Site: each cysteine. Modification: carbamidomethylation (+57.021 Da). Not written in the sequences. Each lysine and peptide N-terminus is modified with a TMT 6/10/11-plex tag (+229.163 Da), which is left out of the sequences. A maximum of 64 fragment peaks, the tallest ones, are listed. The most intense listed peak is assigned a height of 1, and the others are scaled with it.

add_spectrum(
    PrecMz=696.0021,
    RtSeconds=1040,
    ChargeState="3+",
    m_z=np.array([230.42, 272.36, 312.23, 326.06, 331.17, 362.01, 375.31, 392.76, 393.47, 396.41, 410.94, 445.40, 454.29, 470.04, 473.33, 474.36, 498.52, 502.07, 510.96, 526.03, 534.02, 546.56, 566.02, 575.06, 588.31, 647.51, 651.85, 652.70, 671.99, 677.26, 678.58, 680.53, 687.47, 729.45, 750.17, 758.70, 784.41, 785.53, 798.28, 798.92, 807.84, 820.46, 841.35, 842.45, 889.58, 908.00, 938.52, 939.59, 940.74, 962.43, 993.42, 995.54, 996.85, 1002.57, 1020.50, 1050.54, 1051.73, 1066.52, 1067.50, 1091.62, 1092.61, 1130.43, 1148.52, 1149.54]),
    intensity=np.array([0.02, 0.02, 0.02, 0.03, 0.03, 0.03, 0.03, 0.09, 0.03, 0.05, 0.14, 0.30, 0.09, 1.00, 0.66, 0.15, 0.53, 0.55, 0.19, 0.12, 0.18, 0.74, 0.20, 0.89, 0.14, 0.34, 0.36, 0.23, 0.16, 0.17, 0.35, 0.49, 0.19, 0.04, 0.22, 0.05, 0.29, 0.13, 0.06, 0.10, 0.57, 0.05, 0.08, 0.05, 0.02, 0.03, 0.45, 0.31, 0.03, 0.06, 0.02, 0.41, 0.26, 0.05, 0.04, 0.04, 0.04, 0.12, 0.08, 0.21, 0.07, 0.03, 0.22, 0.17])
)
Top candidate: SHS(ph)QASLAGPGPVDPSNR, fair, 75%; else S(ph)HSQASLAGPGPVDPSNR, speculative, 20%
From protein: Cingulin (CGN, Q9P2M7); Species: Homo sapiens
Peak labels, assuming the first:
362.01 b5-H3PO4++
375.31 b4++
392.76 y7++
410.94 b5++
454.29 b2
470.04 y9++
473.33 y4
474.36 y4 M+1
498.52 y10++
510.96 b7++
526.03 b9-H3PO4++
534.02 y11++
546.56 b8++
566.02 b9-H2O++
575.06 b9++
588.31 y5
651.85 b11++
687.47 y6
750.17 b13++
758.70 b14-H3PO4++
784.41 y7
785.53 y7 M+1
807.84 b14++
820.46 b5
841.35 y8
842.45 y8 M+1
938.52 y9
939.59 y9 M+1
995.54 y10
1002.57 b7-H2O
1020.50 b7
1050.54 b9-H3PO4
1066.52 y11
1067.50 y11 M+1
1091.62 b8
1092.61 b8 M+1
1148.52 b9
1149.54 b9 M+1

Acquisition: Sample species: Homo sapiens. Conditions of this sample: strain: ALL-5 primary acute lymphoblastic leukemia cells; material: cells (G1 phase, elutriated); health: acute lymphoblastic leukemia; medium: Iscove's Modified Dulbecco's Medium with supplements; extract: phosphopeptide enriched (TiO2 and Fe-NTA). The proteins had been digested by trypsin. Source instrument: Orbitrap Fusion Lumos. The fragment scans are low resolution (about ±0.5 m/z).